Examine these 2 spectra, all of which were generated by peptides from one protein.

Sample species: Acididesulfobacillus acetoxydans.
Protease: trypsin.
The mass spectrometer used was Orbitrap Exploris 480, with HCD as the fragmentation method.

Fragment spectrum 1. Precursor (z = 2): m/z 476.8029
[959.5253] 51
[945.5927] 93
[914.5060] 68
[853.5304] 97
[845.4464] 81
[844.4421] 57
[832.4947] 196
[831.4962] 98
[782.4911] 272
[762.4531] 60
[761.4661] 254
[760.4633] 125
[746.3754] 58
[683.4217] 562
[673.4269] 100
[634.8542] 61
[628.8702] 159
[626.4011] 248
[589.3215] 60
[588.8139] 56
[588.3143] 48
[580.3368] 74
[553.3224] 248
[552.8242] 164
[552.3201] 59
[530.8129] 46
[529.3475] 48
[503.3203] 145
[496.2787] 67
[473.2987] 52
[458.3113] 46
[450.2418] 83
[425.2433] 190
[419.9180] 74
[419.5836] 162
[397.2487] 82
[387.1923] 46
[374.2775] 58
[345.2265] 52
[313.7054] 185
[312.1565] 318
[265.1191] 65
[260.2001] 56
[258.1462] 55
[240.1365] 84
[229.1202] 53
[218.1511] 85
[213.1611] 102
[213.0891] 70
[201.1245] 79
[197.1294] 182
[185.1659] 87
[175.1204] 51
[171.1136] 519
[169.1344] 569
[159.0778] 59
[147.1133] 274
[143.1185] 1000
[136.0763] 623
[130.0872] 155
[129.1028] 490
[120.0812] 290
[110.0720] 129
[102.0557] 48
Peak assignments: {"175.1204": "y1", "345.2265": "y3", "458.3113": "y4", "529.3475": "y5", "626.4011": "y6", "313.7054": "y6++", "683.4217": "y7", "782.4911": "y8", "853.5304": "y9", "171.1136": "b2", "143.1185": "a2"}
First choice: VAVGPALLGR - 0.99
Likely interfering peptide: AVPVDLASGIEKVK (3+, m/z 475.95): y1 147.1133, y3 374.2775, y4 503.3203, y6 673.4269, y7 760.4633, y8 831.4962

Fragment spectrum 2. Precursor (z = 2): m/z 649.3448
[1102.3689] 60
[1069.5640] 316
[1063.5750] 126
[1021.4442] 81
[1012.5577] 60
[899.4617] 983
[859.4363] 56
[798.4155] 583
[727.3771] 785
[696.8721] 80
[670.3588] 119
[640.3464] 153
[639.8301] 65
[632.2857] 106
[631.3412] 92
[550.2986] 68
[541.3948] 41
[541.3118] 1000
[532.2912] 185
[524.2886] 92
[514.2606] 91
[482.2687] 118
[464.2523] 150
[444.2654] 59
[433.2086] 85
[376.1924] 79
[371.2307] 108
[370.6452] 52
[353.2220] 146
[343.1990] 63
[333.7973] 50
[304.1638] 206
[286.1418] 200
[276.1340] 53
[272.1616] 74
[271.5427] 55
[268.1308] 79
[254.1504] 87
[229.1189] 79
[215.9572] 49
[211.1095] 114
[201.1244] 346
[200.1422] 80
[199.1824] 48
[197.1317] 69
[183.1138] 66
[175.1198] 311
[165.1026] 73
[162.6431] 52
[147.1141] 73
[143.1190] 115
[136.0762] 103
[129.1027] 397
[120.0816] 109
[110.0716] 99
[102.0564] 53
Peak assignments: {"175.1198": "y1", "444.2654": "y4", "541.3118": "y5", "670.3588": "y6", "727.3771": "y7", "798.4155": "y8", "899.4617": "y9", "1012.5577": "y10", "1069.5640": "y11", "229.1189": "b2", "286.1418": "b3", "524.2886": "y5-NH3", "211.1095": "b2-H2O", "268.1308": "b3-H2O", "482.2687": "b5-H2O", "102.0564": "a1", "201.1244": "a2", "640.3464": "precursor-H2O++", "254.1504": "int. GLT-H2O", "272.1616": "int. GLT", "343.1990": "int. GLTA", "371.2307": "int. VGLT"}
First choice: EVGLTAGEPPATR - 0.99

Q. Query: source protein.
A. Flagellum-specific ATP synthase (DEACI_0267, A0A8S0Y4I3).

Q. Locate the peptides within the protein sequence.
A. VAVGPALLGR (80-89), EVGLTAGEPPATR (252-264).

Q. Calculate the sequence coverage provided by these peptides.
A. 23 of 425 residues; coverage 5%.